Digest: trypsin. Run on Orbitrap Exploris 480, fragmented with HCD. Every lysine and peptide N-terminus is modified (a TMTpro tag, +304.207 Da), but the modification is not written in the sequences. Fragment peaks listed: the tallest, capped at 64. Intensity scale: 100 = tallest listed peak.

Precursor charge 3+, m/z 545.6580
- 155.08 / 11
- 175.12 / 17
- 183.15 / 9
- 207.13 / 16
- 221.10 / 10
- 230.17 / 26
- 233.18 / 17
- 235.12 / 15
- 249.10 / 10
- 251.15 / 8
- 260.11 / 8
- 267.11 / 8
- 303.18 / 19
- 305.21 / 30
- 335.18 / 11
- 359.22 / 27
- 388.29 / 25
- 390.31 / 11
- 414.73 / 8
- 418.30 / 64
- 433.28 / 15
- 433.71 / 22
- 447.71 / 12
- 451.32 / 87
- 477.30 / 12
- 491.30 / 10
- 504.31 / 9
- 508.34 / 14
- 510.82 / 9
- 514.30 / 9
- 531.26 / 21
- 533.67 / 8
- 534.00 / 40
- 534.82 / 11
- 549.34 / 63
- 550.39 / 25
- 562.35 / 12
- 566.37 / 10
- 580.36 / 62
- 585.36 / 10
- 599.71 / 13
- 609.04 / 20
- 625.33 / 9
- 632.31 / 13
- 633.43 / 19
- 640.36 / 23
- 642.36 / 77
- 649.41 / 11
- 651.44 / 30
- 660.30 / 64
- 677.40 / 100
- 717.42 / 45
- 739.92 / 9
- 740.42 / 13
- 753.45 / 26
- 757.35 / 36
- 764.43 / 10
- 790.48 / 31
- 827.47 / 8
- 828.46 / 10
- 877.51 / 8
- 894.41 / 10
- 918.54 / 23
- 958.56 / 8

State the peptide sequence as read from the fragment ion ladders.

The precursor appears at m/z 545.6580 with charge 3+; its neutral mass is 1633.952 Da.

The y ions, taken from the C-terminus, build up from water plus a proton (19.018):
y1 451.32: +432.30 = K(+304.21)
y2 580.36: +129.04 = E
y3 717.42: +137.06 = H
y5 958.56: +241.14 = tentatively L/I + Q, order unknown
Last y -> MH+ (whole peptide): 676.40 = a gap (residues unknown)

b ladder, read from the N-terminal end, beginning with a proton (1.007):
b1 418.30: +417.29 = L/I with the terminal +304.21
b2 549.34: +131.04 = M
b3 677.40: +128.06 = Q
b4 790.48: +113.08 = L/I
b5 918.54: +128.06 = Q
MH+ minus water minus the last b ion: 698.41 = a gap (residues unknown)

Peptide: LMQLQHEK | calculated mass: 1633.947 Da. Telling L from I takes more than these masses.

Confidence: 99%
Fragment assignments: 451.32 is y1 +K, 580.36 is y2 +E, 717.42 is y3 +H, 359.22 is y3++, 958.56 is y5 +LQ, 418.30 is b1 +L, 549.34 is b2 +M, 677.40 is b3 +Q, 790.48 is b4 +L, 918.54 is b5 +Q, 562.35 is y2-H2O, 827.47 is y4-H2O, 828.46 is y4-NH3, 414.73 is y4-NH3++, 534.82 is y6-H2O++, 390.31 is a1, 649.41 is a3, 249.10 is int HE-H2O, 260.11 is int MQ, 267.11 is int HE, 305.21 is whole tag